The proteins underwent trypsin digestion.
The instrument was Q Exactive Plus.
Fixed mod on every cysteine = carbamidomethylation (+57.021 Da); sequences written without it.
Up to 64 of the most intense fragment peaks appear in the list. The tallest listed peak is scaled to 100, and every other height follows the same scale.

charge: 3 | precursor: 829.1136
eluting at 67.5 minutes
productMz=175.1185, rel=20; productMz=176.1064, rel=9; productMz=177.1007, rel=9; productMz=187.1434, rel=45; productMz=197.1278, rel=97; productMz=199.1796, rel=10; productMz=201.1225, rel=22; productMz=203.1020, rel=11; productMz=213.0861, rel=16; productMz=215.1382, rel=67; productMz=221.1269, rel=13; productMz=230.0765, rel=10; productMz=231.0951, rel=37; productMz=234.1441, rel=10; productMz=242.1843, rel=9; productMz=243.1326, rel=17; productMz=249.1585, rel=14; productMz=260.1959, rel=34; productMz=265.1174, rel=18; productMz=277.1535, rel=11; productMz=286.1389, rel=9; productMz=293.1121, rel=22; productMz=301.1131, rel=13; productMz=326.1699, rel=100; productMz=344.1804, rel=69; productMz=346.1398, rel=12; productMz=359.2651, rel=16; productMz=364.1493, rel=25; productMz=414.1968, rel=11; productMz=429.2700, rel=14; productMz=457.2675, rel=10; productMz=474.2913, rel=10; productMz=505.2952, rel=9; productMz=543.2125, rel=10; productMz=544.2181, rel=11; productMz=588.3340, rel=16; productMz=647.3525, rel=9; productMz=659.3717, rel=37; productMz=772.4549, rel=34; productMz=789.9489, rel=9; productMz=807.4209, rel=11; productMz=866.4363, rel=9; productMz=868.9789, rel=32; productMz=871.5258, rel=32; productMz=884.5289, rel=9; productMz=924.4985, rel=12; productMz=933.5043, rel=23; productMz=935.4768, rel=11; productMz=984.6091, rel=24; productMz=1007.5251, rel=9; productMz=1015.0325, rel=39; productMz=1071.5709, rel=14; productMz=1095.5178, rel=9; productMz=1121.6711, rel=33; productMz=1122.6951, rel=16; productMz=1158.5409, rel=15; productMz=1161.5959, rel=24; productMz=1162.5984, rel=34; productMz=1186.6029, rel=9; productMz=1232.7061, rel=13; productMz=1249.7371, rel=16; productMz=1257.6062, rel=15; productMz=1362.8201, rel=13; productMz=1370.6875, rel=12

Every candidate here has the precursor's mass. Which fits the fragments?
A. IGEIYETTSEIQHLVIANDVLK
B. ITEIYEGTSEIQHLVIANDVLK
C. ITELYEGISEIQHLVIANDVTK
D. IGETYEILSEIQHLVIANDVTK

Choice B (ITEIYEGTSEIQHLVIANDVLK). Tally of matched b and y ions: 13 for A, 20 for B, 8 for C and 1 for D.

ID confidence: near certain
Identified fragments: 260.20 y2; 359.27 y3; 474.29 y4; 588.33 y5; 659.37 y6; 772.45 y7; 871.53 y8; 984.61 y9; 1121.67 y10; 1249.74 y11; 1362.82 y12; 789.95 y14(2+); 868.98 y16(2+); 933.50 y17(2+); 1015.03 y18(2+); 1071.57 y19(2+); 1186.60 y21(2+); 215.14 b2; 344.18 b3; 457.27 b4; 242.18 y2-18; 1232.71 y11-17; 924.50 y17-18(2+); 197.13 b2-18; 326.17 b3-18; 1161.60 b21-17(2+); 187.14 a2; 429.27 a4; 203.10 int. TE-28; 213.09 int. TE-18; 230.08 int. ND; 231.10 int. TE; 243.13 int. EI; 249.16 int. IY-28; 265.12 int. YE-28; 277.15 int. IY; 293.11 int. YE; 301.11 int. AND; 414.20 int. IAND